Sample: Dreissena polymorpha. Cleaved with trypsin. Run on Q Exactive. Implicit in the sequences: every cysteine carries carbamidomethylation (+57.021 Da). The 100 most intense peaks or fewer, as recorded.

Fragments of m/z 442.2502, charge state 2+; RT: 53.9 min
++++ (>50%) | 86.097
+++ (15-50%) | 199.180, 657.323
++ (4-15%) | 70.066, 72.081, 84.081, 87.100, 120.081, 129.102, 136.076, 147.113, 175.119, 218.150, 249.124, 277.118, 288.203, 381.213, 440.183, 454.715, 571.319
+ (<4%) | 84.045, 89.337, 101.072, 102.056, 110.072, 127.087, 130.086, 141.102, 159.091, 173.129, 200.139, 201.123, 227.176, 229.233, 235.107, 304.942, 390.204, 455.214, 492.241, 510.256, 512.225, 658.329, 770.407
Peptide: LIFEYAK
Confidence in the match: 99%
Modifications: none
Chemical formula: C44H66N8O11
Theoretical neutral mass: 882.4851 Da
Mass error: +0.8 ppm
Intensity explained: 85%
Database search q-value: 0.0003
Protein: CNH domain-containing protein (DPMN_102057, A0A9D4LKJ9)
Location: 376-382
Protein's organism: Dreissena polymorpha
Observed mass: 882.486 Da
Order not fixed by the main ion series: none
Peak identities:
immonium E-H2O 84.045
immonium K-NH3 84.081
immonium L/I 86.097
immonium L/I 13C 87.100
immonium E 102.056
immonium F 120.081
y1-H2O 129.102
y1-NH3 130.086
immonium Y 136.076
y1 147.113
a2 199.180
y2-H2O 200.139
y2-NH3 201.123
y2 218.150
b2 227.176
YA internal 235.107
FE-CO internal 249.124
FE internal 277.118
y3 381.213
IFE internal 390.204
FEY internal 440.183
y4-H2O 492.241
y4 510.256
y5 657.323
y5 13C 658.329
y6 770.407